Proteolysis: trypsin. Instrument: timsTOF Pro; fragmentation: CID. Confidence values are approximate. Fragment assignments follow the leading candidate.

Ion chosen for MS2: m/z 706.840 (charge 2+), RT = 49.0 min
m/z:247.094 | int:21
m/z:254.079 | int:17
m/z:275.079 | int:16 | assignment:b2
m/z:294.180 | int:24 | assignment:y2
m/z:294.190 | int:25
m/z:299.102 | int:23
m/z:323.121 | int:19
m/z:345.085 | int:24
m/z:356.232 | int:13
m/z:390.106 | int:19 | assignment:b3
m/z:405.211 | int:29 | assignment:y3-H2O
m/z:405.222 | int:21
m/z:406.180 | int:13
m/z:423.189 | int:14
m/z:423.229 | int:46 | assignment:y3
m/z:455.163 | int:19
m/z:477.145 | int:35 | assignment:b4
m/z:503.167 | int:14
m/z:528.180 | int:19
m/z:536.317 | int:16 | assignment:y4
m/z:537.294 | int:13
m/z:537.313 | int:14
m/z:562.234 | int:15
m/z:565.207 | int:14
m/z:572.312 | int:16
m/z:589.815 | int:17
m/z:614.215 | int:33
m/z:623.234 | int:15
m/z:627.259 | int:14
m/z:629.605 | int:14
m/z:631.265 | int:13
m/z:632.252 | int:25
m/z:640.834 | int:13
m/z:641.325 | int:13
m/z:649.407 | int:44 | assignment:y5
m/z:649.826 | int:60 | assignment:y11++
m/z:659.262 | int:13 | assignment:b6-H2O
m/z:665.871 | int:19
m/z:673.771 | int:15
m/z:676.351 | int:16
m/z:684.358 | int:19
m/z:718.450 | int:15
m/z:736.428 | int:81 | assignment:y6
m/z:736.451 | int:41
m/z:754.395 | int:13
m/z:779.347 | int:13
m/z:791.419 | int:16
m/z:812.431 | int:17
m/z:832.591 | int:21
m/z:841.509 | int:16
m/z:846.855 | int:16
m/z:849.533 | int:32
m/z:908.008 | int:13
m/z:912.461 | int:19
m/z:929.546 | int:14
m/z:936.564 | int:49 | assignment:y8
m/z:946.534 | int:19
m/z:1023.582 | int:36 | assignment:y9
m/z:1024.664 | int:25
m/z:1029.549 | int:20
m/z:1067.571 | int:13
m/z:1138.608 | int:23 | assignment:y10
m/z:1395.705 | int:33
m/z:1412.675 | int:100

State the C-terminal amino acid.
K = lysine.

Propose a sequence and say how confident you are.
1) (+57.02)-GC(+57.02)DSSLSILEFK: 0.90